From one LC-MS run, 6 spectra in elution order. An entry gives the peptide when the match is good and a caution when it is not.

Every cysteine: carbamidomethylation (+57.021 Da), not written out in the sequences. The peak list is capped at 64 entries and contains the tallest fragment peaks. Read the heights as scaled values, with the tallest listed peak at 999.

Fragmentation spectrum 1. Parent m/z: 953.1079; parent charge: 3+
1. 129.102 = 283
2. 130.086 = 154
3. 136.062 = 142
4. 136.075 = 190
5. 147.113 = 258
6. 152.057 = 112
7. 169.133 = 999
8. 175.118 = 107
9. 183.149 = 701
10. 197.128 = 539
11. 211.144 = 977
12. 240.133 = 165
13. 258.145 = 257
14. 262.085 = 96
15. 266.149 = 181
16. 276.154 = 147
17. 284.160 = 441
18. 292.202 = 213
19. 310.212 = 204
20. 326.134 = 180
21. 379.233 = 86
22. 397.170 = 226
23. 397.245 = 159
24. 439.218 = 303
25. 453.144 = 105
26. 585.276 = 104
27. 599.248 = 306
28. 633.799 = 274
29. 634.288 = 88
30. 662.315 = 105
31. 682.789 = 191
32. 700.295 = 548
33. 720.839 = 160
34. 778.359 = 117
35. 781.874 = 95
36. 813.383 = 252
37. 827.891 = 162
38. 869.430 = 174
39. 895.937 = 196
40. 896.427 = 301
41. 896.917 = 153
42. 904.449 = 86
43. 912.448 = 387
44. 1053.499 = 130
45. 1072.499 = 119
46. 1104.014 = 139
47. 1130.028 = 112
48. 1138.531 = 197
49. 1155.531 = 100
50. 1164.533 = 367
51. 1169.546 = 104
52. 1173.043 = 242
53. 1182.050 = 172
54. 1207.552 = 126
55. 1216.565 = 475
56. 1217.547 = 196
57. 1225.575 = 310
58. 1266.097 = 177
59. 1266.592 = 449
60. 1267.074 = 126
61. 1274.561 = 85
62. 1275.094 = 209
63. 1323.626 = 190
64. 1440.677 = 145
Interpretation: LPVSSS(+79.97)TSNLHVDREQDVITCYEK 0.85 or LPVSSST(+79.97)SNLHVDREQDVITCYEK 0.10
The site of the modification is ambiguous.
Calculated mass: 2856.3001 Da | Share of listed intensity explained: 68%
Explained peaks (first sequence):
m/z 129.102: y1-H2O
m/z 130.086: y1-NH3
m/z 136.075: imm Y
m/z 147.113: y1
m/z 169.133: internal PV-CO
m/z 183.149: a2
m/z 197.128: internal PV
m/z 211.144: b2
m/z 258.145: y2-H2O
m/z 262.085: internal TC
m/z 266.149: internal PVS-H2O
m/z 276.154: y2
m/z 284.160: internal PVS
m/z 292.202: b3-H2O
m/z 310.212: b3
m/z 379.233: b4-H2O
m/z 397.245: b4
m/z 439.218: y3
m/z 453.144: internal CYE
m/z 599.248: y4
m/z 634.288: y10-NH3++
m/z 700.295: y5
m/z 720.839: y11++
m/z 778.359: y12++
m/z 813.383: y6
m/z 827.891: y13++
m/z 896.427: y14++
m/z 912.448: y7
m/z 1053.499: y17++
m/z 1104.014: y18++
m/z 1130.028: b20++
m/z 1155.531: y9
m/z 1182.050: y20-H3PO4++
m/z 1225.575: y21-H3PO4++
m/z 1274.561: y21++
m/z 1275.094: y22-H3PO4++
m/z 1323.626: y23-H3PO4++
m/z 1440.677: y11

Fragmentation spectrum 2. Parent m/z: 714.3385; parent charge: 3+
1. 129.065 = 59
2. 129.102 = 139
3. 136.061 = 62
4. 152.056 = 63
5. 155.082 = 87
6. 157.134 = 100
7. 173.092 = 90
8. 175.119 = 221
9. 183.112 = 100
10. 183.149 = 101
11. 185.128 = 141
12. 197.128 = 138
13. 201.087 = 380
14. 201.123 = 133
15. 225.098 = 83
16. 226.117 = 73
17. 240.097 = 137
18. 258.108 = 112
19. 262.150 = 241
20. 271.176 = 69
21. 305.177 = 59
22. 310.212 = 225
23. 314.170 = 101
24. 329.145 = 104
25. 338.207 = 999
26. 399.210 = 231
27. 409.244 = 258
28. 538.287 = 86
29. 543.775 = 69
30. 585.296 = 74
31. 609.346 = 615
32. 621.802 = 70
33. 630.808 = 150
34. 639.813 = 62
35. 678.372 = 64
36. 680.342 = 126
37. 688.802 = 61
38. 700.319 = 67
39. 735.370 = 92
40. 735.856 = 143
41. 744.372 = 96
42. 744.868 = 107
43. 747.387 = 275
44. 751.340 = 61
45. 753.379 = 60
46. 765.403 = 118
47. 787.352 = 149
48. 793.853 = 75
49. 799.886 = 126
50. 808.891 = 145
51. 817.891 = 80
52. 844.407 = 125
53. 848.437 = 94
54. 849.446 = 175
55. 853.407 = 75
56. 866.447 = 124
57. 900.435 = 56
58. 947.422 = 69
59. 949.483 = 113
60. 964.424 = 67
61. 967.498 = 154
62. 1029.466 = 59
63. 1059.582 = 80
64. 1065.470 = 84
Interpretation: (-17.03)-QLLAEQVSSHTTSS(+79.97)PLHSR 0.90 or (-17.03)-QLLAEQVSSHTT(+79.97)SSPLHSR 0.05
The site of the modification is ambiguous.
Calculated mass: 2139.9950 Da | Share of listed intensity explained: 61%
Explained peaks (first sequence):
m/z 157.134: internal LA-CO
m/z 173.092: internal AE-CO
m/z 175.119: y1
m/z 185.128: internal LA
m/z 197.128: a2
m/z 201.087: internal AE
m/z 225.098: internal SH
m/z 240.097: internal EQ-H2O
m/z 258.108: internal EQ
m/z 262.150: y2
m/z 305.177: y5++
m/z 310.212: a3
m/z 314.170: internal LAE
m/z 329.145: internal AEQ
m/z 338.207: b3
m/z 399.210: y3
m/z 409.244: b4
m/z 538.287: b5
m/z 609.346: y5
m/z 630.808: b12-H2O++
m/z 639.813: b12++
m/z 678.372: y6-H3PO4
m/z 688.802: y12++
m/z 753.379: y14-H3PO4++
m/z 793.853: y14-NH3++
m/z 817.891: y15-H3PO4++
m/z 866.447: y8-H3PO4
m/z 964.424: y8
m/z 967.498: y9-H3PO4
m/z 1065.470: y9

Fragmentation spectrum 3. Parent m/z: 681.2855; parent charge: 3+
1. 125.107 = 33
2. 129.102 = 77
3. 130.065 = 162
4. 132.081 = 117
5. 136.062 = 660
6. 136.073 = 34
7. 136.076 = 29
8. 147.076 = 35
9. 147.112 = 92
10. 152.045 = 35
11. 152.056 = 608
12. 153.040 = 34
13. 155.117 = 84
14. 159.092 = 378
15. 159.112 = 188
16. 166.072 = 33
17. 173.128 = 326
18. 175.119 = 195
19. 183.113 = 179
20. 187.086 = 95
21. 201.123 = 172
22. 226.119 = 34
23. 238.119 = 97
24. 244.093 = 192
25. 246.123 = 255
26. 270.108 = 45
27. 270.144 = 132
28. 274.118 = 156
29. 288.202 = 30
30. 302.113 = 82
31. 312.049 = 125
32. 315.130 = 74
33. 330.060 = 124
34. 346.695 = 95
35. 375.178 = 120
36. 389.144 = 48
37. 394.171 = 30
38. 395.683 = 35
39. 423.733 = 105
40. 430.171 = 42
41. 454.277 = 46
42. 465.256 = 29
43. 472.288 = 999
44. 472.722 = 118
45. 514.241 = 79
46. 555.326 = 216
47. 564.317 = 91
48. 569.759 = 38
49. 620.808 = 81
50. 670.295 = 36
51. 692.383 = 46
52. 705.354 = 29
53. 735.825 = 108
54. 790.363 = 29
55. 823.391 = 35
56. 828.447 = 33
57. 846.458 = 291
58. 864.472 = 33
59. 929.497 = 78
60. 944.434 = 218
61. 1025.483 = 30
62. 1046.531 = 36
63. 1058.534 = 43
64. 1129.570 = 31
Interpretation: LSSWDQAET(+79.97)PGHT(+79.97)PSLR 0.95
Calculated mass: 2040.8344 Da | Share of listed intensity explained: 57%
Explained peaks:
m/z 159.092: imm W
m/z 173.128: a2
m/z 175.119: y1
m/z 183.113: b2-H2O
m/z 201.123: b2
m/z 244.093: internal DQ
m/z 246.123: internal SW-CO
m/z 270.144: b3-H2O
m/z 274.118: internal SW
m/z 288.202: y2
m/z 302.113: internal WD
m/z 315.130: internal DQA
m/z 346.695: y6-H3PO4++
m/z 389.144: internal SWD
m/z 395.683: y6++
m/z 423.733: y8-H3PO4++
m/z 430.171: internal WDQ
m/z 454.277: y4-H2O
m/z 472.288: y4
m/z 472.722: y8++
m/z 514.241: y9-H3PO4++
m/z 555.326: y5-H3PO4
m/z 692.383: y6-H3PO4
m/z 735.825: y13-H3PO4++
m/z 790.363: y6
m/z 846.458: y8-H3PO4
m/z 944.434: y8

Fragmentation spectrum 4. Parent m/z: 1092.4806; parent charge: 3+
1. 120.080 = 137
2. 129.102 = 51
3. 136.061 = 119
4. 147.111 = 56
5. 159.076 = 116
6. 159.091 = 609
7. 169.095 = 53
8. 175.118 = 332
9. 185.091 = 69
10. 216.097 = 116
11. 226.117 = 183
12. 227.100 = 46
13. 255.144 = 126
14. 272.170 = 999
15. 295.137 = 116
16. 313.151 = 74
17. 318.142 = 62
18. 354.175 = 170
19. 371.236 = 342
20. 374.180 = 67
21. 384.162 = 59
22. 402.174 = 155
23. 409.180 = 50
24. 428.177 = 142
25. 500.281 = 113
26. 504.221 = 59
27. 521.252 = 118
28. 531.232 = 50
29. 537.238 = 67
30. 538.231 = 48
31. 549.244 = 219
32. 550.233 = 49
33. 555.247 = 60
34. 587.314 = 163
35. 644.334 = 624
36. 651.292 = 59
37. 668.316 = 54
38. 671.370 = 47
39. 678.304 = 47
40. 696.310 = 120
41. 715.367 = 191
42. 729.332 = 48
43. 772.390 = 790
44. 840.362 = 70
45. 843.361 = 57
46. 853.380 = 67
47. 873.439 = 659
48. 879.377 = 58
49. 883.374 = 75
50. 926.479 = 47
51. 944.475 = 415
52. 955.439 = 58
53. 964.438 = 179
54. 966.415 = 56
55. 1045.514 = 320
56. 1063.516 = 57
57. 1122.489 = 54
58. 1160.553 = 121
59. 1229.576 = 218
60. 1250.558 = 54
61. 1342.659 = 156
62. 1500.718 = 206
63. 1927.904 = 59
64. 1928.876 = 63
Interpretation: SGAWFFGSGPQQPSQDGTLS(+79.97)DTATGAGSEVPR 0.99
Calculated mass: 3274.4204 Da | Share of listed intensity explained: 86%
Explained peaks:
m/z 120.080: imm F
m/z 159.076: internal GT
m/z 159.091: imm W
m/z 175.118: y1
m/z 185.091: internal PS
m/z 216.097: b3
m/z 226.117: internal PQ
m/z 255.144: y2-NH3
m/z 272.170: y2
m/z 295.137: internal QPS-H2O
m/z 313.151: internal QPS
m/z 354.175: internal PQQ
m/z 371.236: y3
m/z 374.180: a4
m/z 384.162: b4-H2O
m/z 402.174: b4
m/z 428.177: internal PSQD
m/z 500.281: y4
m/z 531.232: b5-H2O
m/z 549.244: b5
m/z 587.314: y5
m/z 644.334: y6
m/z 668.316: a6
m/z 678.304: b6-H2O
m/z 696.310: b6
m/z 715.367: y7
m/z 772.390: y8
m/z 840.362: b8
m/z 873.439: y9
m/z 879.377: b9-H2O
m/z 944.475: y10
m/z 964.438: y20-H3PO4++
m/z 1045.514: y11
m/z 1122.489: b11
m/z 1160.553: y12
m/z 1229.576: y13-H3PO4
m/z 1250.558: b12
m/z 1342.659: y14-H3PO4
m/z 1500.718: y16-H3PO4
m/z 1927.904: y20-H3PO4

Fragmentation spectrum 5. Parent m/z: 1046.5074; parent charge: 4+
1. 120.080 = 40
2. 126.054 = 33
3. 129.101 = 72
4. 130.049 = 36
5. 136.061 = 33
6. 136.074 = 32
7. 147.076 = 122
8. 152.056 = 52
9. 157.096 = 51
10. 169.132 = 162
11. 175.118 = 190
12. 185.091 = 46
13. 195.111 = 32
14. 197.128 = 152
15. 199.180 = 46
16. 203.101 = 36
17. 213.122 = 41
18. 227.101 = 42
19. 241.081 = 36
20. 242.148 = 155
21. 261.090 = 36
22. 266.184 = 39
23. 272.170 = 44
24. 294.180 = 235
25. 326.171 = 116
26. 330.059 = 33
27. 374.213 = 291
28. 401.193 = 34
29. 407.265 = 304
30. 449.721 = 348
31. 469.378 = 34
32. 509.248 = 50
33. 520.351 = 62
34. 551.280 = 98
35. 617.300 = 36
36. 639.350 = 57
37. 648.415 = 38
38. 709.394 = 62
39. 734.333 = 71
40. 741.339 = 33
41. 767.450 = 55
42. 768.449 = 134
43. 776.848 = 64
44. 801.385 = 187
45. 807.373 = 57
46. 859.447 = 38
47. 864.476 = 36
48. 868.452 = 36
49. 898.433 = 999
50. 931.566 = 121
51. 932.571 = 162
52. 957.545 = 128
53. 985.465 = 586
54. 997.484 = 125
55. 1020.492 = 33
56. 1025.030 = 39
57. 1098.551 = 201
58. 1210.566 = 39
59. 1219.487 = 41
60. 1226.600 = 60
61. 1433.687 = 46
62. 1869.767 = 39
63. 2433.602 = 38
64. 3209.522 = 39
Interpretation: EASS(+79.97)PPTHIQLQEEMEPVEGPAPPVLIQLSPPNTDAGAR 0.45 or EAS(+79.97)SPPTHIQLQEEMEPVEGPAPPVLIQLSPPNTDAGAR 0.10
The site of the modification is ambiguous.
Explained peaks (first sequence):
m/z 157.096: internal SP-CO
m/z 169.132: internal PV-CO
m/z 175.118: y1
m/z 185.091: internal SP
m/z 195.111: internal PP
m/z 197.128: internal PV
m/z 227.101: internal EP
m/z 242.148: internal IQ
m/z 261.090: internal EM
m/z 294.180: internal PPV
m/z 326.171: internal EPV
m/z 374.213: y4
m/z 401.193: y8++
m/z 407.265: internal PPVL
m/z 449.721: y9++
m/z 520.351: internal PPVLI
m/z 551.280: internal PVEGPA
m/z 801.385: y8
m/z 864.476: y17-H2O++
m/z 898.433: y9
m/z 985.465: y10
m/z 1098.551: y11
m/z 1226.600: y12
m/z 1869.767: b16-H2O

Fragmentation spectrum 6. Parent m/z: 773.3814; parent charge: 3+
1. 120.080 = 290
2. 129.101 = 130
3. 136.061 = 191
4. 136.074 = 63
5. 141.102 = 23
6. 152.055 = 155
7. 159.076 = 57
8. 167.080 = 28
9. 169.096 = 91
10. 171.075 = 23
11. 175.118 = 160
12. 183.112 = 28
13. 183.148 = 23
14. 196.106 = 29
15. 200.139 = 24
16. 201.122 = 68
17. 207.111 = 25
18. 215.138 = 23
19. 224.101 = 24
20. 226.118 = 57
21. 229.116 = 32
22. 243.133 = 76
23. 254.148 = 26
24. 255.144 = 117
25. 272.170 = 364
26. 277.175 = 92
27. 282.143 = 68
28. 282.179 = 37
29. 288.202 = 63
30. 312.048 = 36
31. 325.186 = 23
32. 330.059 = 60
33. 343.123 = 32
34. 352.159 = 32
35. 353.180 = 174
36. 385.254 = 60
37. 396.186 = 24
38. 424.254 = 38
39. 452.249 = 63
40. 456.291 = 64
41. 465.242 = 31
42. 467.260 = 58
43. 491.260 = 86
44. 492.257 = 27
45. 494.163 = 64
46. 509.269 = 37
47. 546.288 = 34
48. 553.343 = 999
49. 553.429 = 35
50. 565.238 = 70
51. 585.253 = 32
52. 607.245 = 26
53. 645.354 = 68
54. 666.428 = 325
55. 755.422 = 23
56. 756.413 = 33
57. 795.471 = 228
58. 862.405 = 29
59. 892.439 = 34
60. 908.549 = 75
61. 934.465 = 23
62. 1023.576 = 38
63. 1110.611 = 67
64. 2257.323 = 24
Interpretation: TS(+79.97)PQLSENLGTSDLELPAIPR 0.90 or T(+79.97)SPQLSENLGTSDLELPAIPR 0.10
The site of the modification is ambiguous.
Calculated mass: 2317.1203 Da | Share of listed intensity explained: 60%
Explained peaks (first sequence):
m/z 141.102: internal PA-CO
m/z 159.076: internal GT
m/z 169.096: internal PA
m/z 171.075: b2-H3PO4
m/z 175.118: y1
m/z 183.112: internal LS-H2O
m/z 201.122: internal LS
m/z 215.138: internal LE-CO
m/z 226.118: internal PQ
m/z 229.116: internal DL
m/z 243.133: internal LE
m/z 255.144: y2-NH3
m/z 272.170: y2
m/z 277.175: y5++
m/z 282.179: internal LPA
m/z 385.254: y3
m/z 396.186: b4-H3PO4
m/z 456.291: y4
m/z 494.163: b4
m/z 509.269: b5-H3PO4
m/z 553.343: y5
m/z 607.245: b5
m/z 666.428: y6
m/z 795.471: y7
m/z 908.549: y8
m/z 1023.576: y9
m/z 1110.611: y10

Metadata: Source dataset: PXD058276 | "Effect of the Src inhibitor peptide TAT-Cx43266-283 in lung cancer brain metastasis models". The sample comes from Mus musculus. Sample conditions: extract: phosphopeptides (titanium dioxide enrichment). Digest: trypsin. What were the spectra measured on? Q Exactive.